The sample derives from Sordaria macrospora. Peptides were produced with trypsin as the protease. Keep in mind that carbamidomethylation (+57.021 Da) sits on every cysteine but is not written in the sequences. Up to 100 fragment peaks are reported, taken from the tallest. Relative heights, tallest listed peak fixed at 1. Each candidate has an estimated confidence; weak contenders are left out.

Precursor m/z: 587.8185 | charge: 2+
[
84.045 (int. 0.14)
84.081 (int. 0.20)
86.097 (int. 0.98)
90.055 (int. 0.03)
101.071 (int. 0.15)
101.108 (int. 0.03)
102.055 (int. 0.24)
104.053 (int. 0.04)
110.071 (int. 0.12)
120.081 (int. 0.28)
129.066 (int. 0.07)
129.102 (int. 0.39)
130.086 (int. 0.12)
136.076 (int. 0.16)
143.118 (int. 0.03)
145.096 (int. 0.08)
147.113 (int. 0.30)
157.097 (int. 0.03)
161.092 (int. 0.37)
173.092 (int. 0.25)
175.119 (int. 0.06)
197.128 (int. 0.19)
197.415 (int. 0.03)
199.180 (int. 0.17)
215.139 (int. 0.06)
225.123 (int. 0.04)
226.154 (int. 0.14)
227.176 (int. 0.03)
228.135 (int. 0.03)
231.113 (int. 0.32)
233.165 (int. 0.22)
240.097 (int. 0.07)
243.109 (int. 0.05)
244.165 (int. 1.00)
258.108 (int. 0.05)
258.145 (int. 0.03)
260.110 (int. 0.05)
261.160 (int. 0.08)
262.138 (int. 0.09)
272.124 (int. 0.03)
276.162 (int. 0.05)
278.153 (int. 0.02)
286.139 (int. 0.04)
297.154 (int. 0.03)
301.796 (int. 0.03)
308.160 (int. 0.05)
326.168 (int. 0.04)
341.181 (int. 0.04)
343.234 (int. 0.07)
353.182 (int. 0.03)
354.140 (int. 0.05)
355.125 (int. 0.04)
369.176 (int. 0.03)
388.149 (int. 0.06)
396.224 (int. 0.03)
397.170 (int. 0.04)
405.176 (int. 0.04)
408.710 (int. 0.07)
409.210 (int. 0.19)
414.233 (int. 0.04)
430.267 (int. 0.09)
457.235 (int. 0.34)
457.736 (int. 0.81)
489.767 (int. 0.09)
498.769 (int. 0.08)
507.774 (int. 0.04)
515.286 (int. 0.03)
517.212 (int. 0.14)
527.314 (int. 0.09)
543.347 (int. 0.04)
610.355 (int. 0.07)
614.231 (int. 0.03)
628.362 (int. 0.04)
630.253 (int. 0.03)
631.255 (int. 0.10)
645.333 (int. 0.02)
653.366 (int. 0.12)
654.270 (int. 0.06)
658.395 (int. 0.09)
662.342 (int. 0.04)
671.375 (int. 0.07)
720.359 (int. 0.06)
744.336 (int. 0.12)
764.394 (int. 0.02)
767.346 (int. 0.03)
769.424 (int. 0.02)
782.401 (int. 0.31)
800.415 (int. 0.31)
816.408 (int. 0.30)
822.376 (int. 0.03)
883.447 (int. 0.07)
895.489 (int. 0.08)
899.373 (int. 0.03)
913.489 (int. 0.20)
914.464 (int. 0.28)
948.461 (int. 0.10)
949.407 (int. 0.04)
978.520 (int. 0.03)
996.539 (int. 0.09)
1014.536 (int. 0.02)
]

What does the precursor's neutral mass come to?
In daltons, 1173.622, from (m/z − 1.00728) × 2.

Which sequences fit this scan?
EGSLKGVEITAA
Confidence: near certain

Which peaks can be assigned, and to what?
84.045,imm. E-H2O
84.081,imm. K-NH3
86.097,imm. L/I
90.055,y1
101.108,imm. K
102.055,a1
161.092,y2
258.145,internal-GSL
262.138,y3
286.139,internal-GVE
369.176,b4-H2O
414.233,internal-KGVE
498.769,b10-H2O++
507.774,b10++
515.286,b5
653.366,b7-H2O
671.375,b7
782.401,b8-H2O
800.415,b8
895.489,b9-H2O
913.489,b9
996.539,b10-H2O
1014.536,b10

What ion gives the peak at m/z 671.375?
At m/z 671.375: b7, corresponding to the first 7 residues (EGSLKGV), charge 1+.